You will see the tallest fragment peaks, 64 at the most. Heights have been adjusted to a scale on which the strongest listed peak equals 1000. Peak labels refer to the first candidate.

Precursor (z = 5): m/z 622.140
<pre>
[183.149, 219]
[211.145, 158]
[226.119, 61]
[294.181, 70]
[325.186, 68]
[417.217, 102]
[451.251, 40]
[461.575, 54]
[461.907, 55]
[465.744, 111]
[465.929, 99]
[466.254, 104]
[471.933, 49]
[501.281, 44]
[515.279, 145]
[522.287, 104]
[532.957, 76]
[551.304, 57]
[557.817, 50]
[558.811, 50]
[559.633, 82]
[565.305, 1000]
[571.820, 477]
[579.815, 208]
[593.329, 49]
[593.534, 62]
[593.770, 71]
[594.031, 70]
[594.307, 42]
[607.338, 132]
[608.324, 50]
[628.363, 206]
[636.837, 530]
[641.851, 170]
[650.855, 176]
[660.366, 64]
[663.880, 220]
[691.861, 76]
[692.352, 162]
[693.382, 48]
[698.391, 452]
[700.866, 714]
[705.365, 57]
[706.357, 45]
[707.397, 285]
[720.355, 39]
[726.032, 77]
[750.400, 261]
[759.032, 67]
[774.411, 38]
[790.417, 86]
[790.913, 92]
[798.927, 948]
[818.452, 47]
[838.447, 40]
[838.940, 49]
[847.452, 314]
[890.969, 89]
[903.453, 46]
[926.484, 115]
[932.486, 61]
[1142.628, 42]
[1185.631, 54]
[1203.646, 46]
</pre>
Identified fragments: y6 at 660.366, y8^2 +RD at 466.254, y10^2 +GL at 551.304, y11^2 +G at 579.815, y12^2 +N at 636.837, y13^2 +Q at 700.866, y14^2 +V at 750.400, y15^2 +P at 798.927, y15^3 at 532.957, y16^2 +P at 847.452, y16^3 at 565.305, y17^2 +S at 890.969, y18^2 +A at 926.484, b2 +LP at 211.145, b7 at 818.452, b9^2 +PQ at 522.287, b10 +V at 1142.628, b10^2 at 571.820, b11^2 +L at 628.363, b12^2 +A at 663.880, b13^2 +S at 707.397, y13-H2O^2 at 691.861, y13-NH3^2 at 692.352, y15-NH3^2 at 790.417, y16-H2O^2 at 838.447, y16-NH3^2 at 838.940, b13-H2O^2 at 698.391, a2 at 183.149, internal PQ at 226.119, internal PPV at 294.181, internal PQV at 325.186, internal PPERPQ at 705.365, y15-NH3^2 13C at 790.913
Assignment: LPPERPQPQVLASPPVQNGGLRDSSLTPR [firm]
Mods: none; Chemical formula: C135H224N42O42; Theoretical neutral mass: 3105.6683 Da; Share of listed intensity explained: 77%; Bonds covered: 15 of 28; Organism: Homo sapiens; Observed mass: 3105.664 Da

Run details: Species of origin: Homo sapiens. Digestion protease: trypsin. Fragmentation type: HCD.